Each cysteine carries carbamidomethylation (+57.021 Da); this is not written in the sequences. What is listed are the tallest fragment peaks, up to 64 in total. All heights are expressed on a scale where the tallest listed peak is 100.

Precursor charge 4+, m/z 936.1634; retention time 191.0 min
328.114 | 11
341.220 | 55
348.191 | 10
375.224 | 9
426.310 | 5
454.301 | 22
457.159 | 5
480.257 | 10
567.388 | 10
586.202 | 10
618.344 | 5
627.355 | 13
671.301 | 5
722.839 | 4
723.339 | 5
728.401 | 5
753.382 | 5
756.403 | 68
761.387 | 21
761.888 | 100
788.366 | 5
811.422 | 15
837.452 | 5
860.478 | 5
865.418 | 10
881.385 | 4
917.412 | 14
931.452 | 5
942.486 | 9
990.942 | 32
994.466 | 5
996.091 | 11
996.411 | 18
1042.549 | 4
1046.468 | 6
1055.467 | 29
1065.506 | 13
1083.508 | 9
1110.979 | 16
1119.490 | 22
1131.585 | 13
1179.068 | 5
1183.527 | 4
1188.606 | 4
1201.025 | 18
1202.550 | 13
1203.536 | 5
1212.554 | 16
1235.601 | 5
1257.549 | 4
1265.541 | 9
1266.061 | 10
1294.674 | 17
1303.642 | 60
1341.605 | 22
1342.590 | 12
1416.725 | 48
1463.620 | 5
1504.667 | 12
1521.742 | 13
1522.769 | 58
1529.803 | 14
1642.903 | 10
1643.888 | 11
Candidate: AARLSGAEPDDEEYQEFEEMLEHAEAAQDFASR
Conf.: 99%
Other possibilities: nothing close
Molecular formula: C158H233N43O61S
Explained intensity: 39%
Bonds covered: 17 of 32
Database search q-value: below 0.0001
Protein: Vacuole membrane protein 1 (Vmp1, Q99KU0)
Position in protein: 211-243
Precursor neutral mass: 3740.624 Da
Order not shown by the fragments: A1-A7, P9-D11, L21-E22, Q28-D29, F30-R33
Peak labels: 480.257 [y4], 723.339 [y6], 865.418 [y8], 994.466 [y9], 1065.506 [y10], 1202.550 [y11], 722.839 [y13^2], 788.366 [y14^2], 917.412 [y16^2], 990.942 [y17^2], 1055.467 [y18^2], 1119.490 [y19^2], 1201.025 [y20^2], 1265.541 [y21^2], 996.091 [y25^3], 627.355 [b7], 756.403 [b8], 1083.508 [b11], 1212.554 [b12], 1341.605 [b13], 671.301 [b13^2], 1504.667 [b14], 881.385 [b16^2], 1046.468 [y18-18^2], 1110.979 [y19-17^2], 328.114 [PDD internal], 457.159 [EPDD internal], 586.202 [PDDEE internal]

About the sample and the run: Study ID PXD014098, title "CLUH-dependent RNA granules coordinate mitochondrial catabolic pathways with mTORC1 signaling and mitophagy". Sampled organism(s): Mus musculus. The sample: material: primary hepatocytes; genotype: liver-specific Cluh knockout. Proteolysis: trypsin. The measurements used Q Exactive as the mass spectrometer and HCD for fragmentation.